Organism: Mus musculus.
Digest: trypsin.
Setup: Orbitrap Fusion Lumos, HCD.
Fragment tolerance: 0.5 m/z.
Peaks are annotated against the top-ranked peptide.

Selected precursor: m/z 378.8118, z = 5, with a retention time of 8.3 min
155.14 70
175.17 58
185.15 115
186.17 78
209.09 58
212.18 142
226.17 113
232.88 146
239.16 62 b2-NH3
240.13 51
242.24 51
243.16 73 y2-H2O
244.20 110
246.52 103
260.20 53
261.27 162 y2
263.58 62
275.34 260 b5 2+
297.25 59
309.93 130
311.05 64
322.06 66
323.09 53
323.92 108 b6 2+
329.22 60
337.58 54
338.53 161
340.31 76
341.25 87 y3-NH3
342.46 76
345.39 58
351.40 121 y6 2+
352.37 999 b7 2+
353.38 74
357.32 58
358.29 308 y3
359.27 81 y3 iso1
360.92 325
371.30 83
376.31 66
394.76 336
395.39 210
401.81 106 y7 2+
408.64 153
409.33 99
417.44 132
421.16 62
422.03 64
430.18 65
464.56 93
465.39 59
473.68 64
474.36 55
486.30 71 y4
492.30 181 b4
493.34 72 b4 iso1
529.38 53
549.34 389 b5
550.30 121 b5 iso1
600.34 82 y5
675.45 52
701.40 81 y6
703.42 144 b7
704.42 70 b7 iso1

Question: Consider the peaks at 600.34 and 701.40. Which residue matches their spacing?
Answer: They sit 101.06 apart, and that matches threonine (T) (residue mass 101.05).

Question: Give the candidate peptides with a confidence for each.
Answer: VRVHGPGIQSGTTNKPNK
Match probability: 99%

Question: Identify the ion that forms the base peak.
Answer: You are looking at b7 2+ at m/z 352.37, which corresponds to the first 7 residues (VRVHGPG), charge 2+.

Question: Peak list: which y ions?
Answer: y2, y3, y4, y5, y6 and y7.